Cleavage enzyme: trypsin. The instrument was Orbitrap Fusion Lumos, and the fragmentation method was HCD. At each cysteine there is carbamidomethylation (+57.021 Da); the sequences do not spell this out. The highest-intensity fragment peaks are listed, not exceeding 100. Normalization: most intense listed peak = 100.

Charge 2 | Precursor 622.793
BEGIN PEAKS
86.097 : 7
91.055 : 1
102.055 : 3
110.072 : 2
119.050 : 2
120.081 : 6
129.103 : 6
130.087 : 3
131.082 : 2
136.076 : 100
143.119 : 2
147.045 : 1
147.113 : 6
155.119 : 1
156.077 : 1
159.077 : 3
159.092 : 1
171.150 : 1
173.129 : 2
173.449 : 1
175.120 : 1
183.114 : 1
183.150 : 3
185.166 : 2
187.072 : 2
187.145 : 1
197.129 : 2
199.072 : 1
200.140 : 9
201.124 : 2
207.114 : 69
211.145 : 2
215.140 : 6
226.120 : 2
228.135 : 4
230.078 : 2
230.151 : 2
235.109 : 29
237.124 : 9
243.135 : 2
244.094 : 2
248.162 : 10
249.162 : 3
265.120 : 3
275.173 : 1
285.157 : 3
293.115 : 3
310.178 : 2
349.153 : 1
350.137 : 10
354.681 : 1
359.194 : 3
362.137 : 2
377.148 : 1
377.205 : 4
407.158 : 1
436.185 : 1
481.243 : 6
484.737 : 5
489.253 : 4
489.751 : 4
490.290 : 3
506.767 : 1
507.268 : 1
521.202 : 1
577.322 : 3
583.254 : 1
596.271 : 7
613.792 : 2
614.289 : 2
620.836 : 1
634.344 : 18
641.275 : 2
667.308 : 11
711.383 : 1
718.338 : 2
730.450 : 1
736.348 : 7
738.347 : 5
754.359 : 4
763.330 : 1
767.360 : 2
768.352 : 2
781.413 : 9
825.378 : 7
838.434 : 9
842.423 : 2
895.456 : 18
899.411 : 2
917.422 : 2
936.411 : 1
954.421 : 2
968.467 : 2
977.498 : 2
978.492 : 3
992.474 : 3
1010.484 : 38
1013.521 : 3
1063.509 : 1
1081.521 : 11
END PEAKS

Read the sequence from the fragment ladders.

The neutral mass calculated from the precursor m/z 622.793 and charge 2+ is 1243.571 Da.

In the y series, reading runs from the C-terminus and begins at water plus a proton (19.018):
y1 147.113: +128.095 = K
y2 248.162: +101.049 = T
y3 377.205: +129.043 = E
y4 490.290: +113.085 = L/I
y5 577.322: +87.032 = S
y6 634.344: +57.022 = G
y7 781.413: +147.069 = F
y8 838.434: +57.021 = G
y9 895.456: +57.022 = G
y10 1010.484: +115.028 = D
y11 1081.521: +71.037 = A
Going from the last y ion to the whole peptide (MH+): 163.06 = Y

b series, read from the N-terminus, starting from a proton (1.007):
b2 235.109: +234.102 = a gap that could be A + Y, or F + S, or H + P
b3 350.137: +115.028 = D
b4 407.158: +57.021 = G

Peptide match YADGGFGSLETK; calc. mass 1243.572 Da. Note that the steps do not separate L from I.

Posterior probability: 99%
Peak labels:
- y1, 147.113
- y2, 248.162
- y3, 377.205
- y4, 490.290
- y5, 577.322
- y6, 634.344
- y7, 781.413
- y8, 838.434
- y9, 895.456
- y10, 1010.484
- y11, 1081.521
- b2, 235.109
- b3, 350.137
- b4, 407.158
- y1-H2O, 129.103
- y1-NH3, 130.087
- y2-H2O, 230.151
- y3-H2O, 359.194
- y10-H2O, 992.474
- y11-H2O, 1063.509
- a2, 207.114
- precursor-H2O²⁺, 613.792
- precursor-NH3²⁺, 614.289
- int AD-CO, 159.077
- int SL-CO, 173.129
- int SL-H2O, 183.114
- int AD, 187.072
- int SL, 201.124
- int LE-CO, 215.140
- int DGG, 230.078
- int LE, 243.135
- int ADG, 244.094
- int GFGS, 349.153
- int DGGF, 377.148
- imm(L/I), 86.097
- imm(E), 102.055
- imm(F), 120.081
- imm(Y), 136.076